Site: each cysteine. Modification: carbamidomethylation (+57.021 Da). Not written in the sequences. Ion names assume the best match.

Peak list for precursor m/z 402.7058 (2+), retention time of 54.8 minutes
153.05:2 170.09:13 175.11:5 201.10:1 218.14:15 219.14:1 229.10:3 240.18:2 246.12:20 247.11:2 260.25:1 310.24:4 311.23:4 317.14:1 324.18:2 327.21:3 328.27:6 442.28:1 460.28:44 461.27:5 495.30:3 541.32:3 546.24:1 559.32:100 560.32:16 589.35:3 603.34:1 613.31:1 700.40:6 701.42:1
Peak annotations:
* 559.32 = y5
* 246.12 = b2 or y2
* 560.32 = y5 isotope
* 218.14 = a2
* 328.27 = y6-H2O++
* 175.11 = y1
Peptide: MNLEAAR, probability 0.65 / NMVDGIR, probability 0.10
The fragments do not clearly separate these candidates.

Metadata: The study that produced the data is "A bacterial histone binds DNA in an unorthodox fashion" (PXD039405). Experimental condition: organism: Bdellovibrio bacteriovorus; material: cells; extract: sucrose gradient top fraction (soluble cytosolic proteins); method: LTQ Orbitrap Velos, CID, 120 min stepped gradient. Proteolysis: trypsin. MS/MS fragmentation: CID. The fragment scans are low resolution (about ±0.5 m/z).